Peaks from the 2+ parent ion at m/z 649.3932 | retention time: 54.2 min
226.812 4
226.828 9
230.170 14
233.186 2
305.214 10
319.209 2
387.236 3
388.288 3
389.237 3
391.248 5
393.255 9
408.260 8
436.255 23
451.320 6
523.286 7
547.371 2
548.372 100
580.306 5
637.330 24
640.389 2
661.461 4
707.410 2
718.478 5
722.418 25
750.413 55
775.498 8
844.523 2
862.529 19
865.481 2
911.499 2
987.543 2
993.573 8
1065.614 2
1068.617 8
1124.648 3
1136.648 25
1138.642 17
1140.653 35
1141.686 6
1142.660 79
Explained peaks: y1 +K[+304.2071] (451.320) | y2 +P (548.372) | y3 +L (661.461) | y4 +G (718.478) | y5 +G (775.498) | y6 +S (862.529) | b1 +[+304.2071]-M (436.255) | b2 +S (523.286) | b3 +G (580.306) | b4 +G (637.330) | b5 +L (750.413) | y6-H2O (844.523) | a1 (408.260) | a5 (722.418) | precursor-H2O++ (640.389) | tag ion (305.214)
Candidates, best first:
  [+304.2071]-MSGGLPK[+304.2071] (0.99)
Mods: a TMTpro tag on the N-terminus and a TMTpro tag on K7
Elemental formula: C45[13C]14H102N10[15N]4O15S
Intensity explained: 55%
Bond coverage: 6 of 6
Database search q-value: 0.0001
Order not fixed by the main ion series: none

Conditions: Enzymatic digestion was performed using trypsin. Instrument used: Orbitrap Fusion Lumos.